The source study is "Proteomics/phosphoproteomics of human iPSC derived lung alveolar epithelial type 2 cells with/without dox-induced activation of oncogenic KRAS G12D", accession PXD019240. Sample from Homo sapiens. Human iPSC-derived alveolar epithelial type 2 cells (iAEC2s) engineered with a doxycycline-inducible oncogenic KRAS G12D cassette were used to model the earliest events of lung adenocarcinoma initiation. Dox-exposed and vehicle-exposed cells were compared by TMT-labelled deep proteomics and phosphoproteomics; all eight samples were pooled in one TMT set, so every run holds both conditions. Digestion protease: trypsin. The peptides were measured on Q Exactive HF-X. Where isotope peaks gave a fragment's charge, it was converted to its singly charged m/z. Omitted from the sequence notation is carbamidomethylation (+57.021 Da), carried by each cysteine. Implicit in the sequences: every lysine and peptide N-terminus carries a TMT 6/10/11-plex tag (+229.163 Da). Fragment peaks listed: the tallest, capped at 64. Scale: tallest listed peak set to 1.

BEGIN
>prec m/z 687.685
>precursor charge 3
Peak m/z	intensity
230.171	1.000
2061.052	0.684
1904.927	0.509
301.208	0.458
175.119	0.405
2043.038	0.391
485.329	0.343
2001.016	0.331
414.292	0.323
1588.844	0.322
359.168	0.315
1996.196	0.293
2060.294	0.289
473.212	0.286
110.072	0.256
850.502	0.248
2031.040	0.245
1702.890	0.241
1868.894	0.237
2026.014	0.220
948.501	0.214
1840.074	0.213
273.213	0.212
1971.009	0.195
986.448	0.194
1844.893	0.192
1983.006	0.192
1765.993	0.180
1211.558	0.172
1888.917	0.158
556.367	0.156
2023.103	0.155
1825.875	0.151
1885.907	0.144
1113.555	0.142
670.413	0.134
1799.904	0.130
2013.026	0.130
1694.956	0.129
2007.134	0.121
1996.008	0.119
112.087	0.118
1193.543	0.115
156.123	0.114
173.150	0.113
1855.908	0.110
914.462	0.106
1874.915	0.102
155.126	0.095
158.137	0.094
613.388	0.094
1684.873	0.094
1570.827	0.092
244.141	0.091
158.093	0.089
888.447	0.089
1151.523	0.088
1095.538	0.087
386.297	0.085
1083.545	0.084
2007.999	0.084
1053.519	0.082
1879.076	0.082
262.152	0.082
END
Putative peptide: ALAAGGYDVEKNNSR with a calcium ion in place of two protons (+37.947 Da); the site is not settled, probability 90%
Ions assigned: 112.087 [R-NH3 immonium]; 158.093 [y1-NH3]; 175.119 [y1]; 230.171 [tag ion]; 244.141 [y2-H2O]; 262.152 [y2]; 273.213 [a1]; 301.208 [b1]; 359.168 [y3-NH3]; 386.297 [a2]; 414.292 [b2]; 473.212 [y4-NH3]; 485.329 [b3]; 556.367 [b4]; 613.388 [b5]; 670.413 [b6]; 986.448 [b8]; 1211.558 [y8-NH3]; 1799.904 [b13]; 2061.052 [precursor]